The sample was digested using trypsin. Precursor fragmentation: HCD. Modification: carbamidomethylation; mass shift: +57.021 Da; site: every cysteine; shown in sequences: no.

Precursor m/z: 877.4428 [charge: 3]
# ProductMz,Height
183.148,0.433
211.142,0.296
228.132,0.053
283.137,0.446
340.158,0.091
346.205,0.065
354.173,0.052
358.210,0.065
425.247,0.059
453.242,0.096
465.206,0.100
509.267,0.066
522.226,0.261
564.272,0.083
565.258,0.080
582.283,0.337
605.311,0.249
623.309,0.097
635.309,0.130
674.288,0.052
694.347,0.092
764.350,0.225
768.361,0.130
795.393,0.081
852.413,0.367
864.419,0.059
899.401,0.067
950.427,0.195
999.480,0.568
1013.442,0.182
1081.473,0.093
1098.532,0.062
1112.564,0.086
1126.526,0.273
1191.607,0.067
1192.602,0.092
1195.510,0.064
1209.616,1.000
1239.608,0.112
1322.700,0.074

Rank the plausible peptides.
[-17.0265]-QAPGQGLEWMGGIIPIFGTANYAQK 99%

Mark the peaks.
y3 at 346.205 | y4 at 509.267 | y5 at 623.309 | y6 at 694.347 | y7 at 795.393 | y8 at 852.413 | y9 at 999.480 | y10 at 1112.564 | y11 at 1209.616 | y11²⁺ at 605.311 | y12 at 1322.700 | b5 at 465.206 | b6 at 522.226 | b7 at 635.309 | b8 at 764.350 | b9 at 950.427 | b10 at 1081.473 | b12 at 1195.510 | y11-H2O at 1191.607 | int IP-CO at 183.148 | int IP at 211.142 | int GGI at 228.132 | int PGQ at 283.137 | int PGQG at 340.158 | int APGQ at 354.173 | int PIF at 358.210 | int PGQGL at 453.242 | int PGQGLE at 582.283 | y11-H2O M+1 at 1192.602

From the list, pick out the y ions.
y3, y4, y5, y6, y7, y8, y9, y10, y11 and y12.

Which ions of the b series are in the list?
b5, b6, b7, b8, b9, b10 and b12.

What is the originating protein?
Immunoglobulin heavy variable 1-69D (IGHV1-69D, A0A0B4J2H0), residues 58 to 82; number of other genes with the same peptide: 1.

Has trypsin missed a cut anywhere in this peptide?
Zero missed sites.